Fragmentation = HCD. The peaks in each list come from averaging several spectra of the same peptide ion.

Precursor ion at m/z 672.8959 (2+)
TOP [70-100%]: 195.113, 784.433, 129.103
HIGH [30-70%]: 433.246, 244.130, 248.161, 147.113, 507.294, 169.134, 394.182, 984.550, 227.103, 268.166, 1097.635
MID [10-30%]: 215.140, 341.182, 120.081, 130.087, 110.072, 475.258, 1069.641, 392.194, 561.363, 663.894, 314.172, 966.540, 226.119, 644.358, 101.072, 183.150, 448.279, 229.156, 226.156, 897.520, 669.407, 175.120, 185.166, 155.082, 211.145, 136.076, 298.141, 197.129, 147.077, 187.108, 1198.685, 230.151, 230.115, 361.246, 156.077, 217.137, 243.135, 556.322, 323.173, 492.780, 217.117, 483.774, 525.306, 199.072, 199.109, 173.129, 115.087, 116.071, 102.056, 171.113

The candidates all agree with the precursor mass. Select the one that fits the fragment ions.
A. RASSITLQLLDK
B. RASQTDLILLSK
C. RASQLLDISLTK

Option C: RASQLLDISLTK. How many b and y ions does each candidate match? 2 for A, 3 for B and 13 for C.

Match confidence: 99%
Identified fragments: 101.072 imm(Q), 129.103 y1-H2O, 130.087 y1-NH3, 147.113 y1, 230.151 y2-H2O, 248.161 y2, 361.246 y3, 448.279 y4, 483.774 b9-H2O^2, 492.780 b9^2, 507.294 y9-NH3^2, 556.322 b5, 561.363 y5, 663.894 p-H2O^2, 669.407 b6, 784.433 b7, 897.520 b8, 966.540 b9-H2O, 984.550 b9, 1069.641 a10, 1097.635 b10, 1198.685 b11